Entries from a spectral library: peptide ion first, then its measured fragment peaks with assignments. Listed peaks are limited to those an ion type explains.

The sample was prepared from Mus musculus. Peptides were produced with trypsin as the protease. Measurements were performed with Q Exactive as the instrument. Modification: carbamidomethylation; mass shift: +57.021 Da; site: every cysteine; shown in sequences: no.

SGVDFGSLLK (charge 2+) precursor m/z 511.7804
mz 72.08 intensity 100 imm. V
mz 86.10 intensity 66 imm. L/I
mz 120.08 intensity 25 imm. F
mz 129.10 intensity 23 y1-H2O
mz 779.43 intensity 19 y7
mz 147.11 intensity 16 y1
mz 145.06 intensity 14 b2
mz 664.40 intensity 11 y6
mz 260.20 intensity 11 y2
mz 84.08 intensity 11 imm. K-NH3
mz 130.09 intensity 10 y1-NH3
mz 117.07 intensity 8 a2
mz 517.33 intensity 7 y5
mz 244.13 intensity 7 b3
mz 407.16 intensity 5 internal-DFGS
mz 359.16 intensity 5 b4
mz 215.10 intensity 5 internal-VD
mz 240.13 intensity 4 internal-GSL-H2O
mz 201.12 intensity 4 internal-SL
mz 157.10 intensity 3 internal-GV
mz 263.10 intensity 3 internal-DF
mz 173.13 intensity 3 internal-SL-CO
mz 373.28 intensity 3 y3
mz 187.11 intensity 3 internal-VD-CO
mz 235.11 intensity 3 internal-DF-CO
mz 216.13 intensity 2 a3
mz 258.14 intensity 2 internal-GSL
mz 761.42 intensity 2 y7-H2O
mz 88.04 intensity 2 imm. D
mz 878.49 intensity 2 y8
mz 320.12 intensity 2 internal-DFG
mz 272.12 intensity 1 internal-GVD
Chance of being right: 99%

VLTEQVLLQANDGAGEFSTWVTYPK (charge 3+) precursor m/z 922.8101
mz 244.17 intensity 100 y2
mz 407.23 intensity 56 y3
mz 981.50 intensity 49 y8
mz 783.46 intensity 44 b7
mz 1128.58 intensity 42 y9
mz 571.31 intensity 41 b5
mz 1314.65 intensity 39 y11
mz 508.28 intensity 36 y4
mz 213.16 intensity 32 b2
mz 670.38 intensity 29 b6
mz 607.35 intensity 28 y5
mz 793.42 intensity 28 y6
mz 226.16 intensity 16 y2-H2O
mz 458.23 intensity 15 internal-TEQV
mz 765.46 intensity 15 b7-H2O
mz 894.48 intensity 14 y7
mz 242.15 intensity 14 internal-LQ
mz 553.30 intensity 13 b5-H2O
mz 652.37 intensity 10 b6-H2O
mz 472.24 intensity 9 internal-LTEQ
mz 359.16 intensity 9 internal-TEQ
mz 230.08 intensity 9 internal-ND
mz 258.11 intensity 8 internal-EQ
mz 425.24 intensity 8 b4-H2O
mz 287.10 intensity 8 internal-NDG
mz 314.21 intensity 7 b3
mz 288.13 intensity 7 internal-TW
mz 201.12 intensity 6 internal-VT
Chance of being right: 99%

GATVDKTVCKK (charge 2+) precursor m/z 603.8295
mz 129.10 intensity 100 y1-H2O
mz 84.08 intensity 57 imm. K-NH3
mz 147.11 intensity 36 y1
mz 230.11 intensity 31 b3
mz 878.48 intensity 31 y7
mz 212.10 intensity 27 b3-H2O
mz 101.07 intensity 21 a2
mz 130.09 intensity 21 y1-NH3
mz 594.82 intensity 20 parent-H2O 2+
mz 539.80 intensity 18 y9 2+
mz 635.35 intensity 15 y5
mz 435.24 intensity 14 y3
mz 129.07 intensity 13 b2
mz 763.45 intensity 12 y6
mz 311.17 intensity 12 b4-H2O
mz 133.04 intensity 6 imm. C(cam)
mz 275.21 intensity 5 y2
mz 101.11 intensity 5 imm. K
mz 489.28 intensity 5 y8 2+
mz 301.19 intensity 5 a4
mz 530.80 intensity 4 y9-H2O 2+
mz 673.35 intensity 4 b7
mz 329.18 intensity 4 b4
mz 316.15 intensity 4 internal-TVD
Chance of being right: 99%